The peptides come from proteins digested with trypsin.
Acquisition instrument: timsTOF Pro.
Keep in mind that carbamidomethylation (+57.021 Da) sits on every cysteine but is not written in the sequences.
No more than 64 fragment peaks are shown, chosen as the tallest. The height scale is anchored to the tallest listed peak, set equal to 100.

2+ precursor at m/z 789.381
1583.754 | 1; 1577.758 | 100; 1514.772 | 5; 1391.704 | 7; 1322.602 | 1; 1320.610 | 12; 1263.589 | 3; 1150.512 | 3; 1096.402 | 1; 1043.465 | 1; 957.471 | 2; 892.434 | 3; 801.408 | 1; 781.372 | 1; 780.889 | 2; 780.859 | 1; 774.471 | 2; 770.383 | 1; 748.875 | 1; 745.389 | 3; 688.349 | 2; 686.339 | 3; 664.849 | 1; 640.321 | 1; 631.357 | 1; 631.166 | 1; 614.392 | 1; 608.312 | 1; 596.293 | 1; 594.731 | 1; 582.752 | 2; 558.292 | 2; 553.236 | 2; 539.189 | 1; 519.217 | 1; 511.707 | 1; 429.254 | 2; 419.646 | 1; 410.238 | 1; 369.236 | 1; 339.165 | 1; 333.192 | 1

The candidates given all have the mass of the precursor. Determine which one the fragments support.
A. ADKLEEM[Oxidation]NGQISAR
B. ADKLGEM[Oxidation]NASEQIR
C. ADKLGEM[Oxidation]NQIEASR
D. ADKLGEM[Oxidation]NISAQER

Result: A, ADKLEEM[Oxidation]NGQISAR.

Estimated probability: 99%
Identified fragments: y3 (333.192); y6 (631.357); y7 (745.389); y8 (892.434); y10 (1150.512); y11 (1263.589); y12 (1391.704); b6 (686.339); y4-NH3 (429.254); b4-H2O (410.238); p-NH3(2+) (780.859); p (1577.758)